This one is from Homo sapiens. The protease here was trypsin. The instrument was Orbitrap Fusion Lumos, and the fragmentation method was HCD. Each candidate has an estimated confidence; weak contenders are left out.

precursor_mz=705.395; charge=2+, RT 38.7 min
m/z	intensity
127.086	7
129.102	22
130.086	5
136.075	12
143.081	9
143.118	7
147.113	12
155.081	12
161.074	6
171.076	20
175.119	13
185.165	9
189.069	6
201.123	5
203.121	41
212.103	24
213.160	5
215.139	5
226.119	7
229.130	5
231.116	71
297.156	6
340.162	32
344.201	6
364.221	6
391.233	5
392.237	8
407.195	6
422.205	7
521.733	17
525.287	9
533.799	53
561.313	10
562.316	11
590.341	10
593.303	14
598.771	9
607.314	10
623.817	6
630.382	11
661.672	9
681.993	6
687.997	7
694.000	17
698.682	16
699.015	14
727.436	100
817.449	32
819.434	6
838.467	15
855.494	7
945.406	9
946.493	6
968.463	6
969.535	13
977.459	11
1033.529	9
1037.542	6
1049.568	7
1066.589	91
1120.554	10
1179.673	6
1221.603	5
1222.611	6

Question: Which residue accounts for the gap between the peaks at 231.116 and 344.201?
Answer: The residue matching the gap of 113.085 is leucine or isoleucine (L/I), residue mass 113.084.

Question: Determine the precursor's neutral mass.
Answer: The calculation (m/z − 1.00728) × 2 returns 1408.775 Da.

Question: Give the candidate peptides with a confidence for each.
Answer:
* MVIPNQPPLTATK - 0.99

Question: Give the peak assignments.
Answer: 147.113 -> y1 +K, 630.382 -> y6, 727.436 -> y7 +P, 364.221 -> y7++, 855.494 -> y8 +Q, 969.535 -> y9 +N, 1066.589 -> y10 +P, 533.799 -> y10++, 1179.673 -> y11 +I, 590.341 -> y11++, 231.116 -> b2 +MV, 344.201 -> b3 +I, 129.102 -> y1-H2O, 130.086 -> y1-NH3, 838.467 -> y8-NH3, 1049.568 -> y10-NH3, 525.287 -> y10-NH3++, 203.121 -> a2, 185.165 -> int. VI-CO, 212.103 -> int. PN, 213.160 -> int. VI, 215.139 -> int. LT, 226.119 -> int. QP, 340.162 -> int. PNQ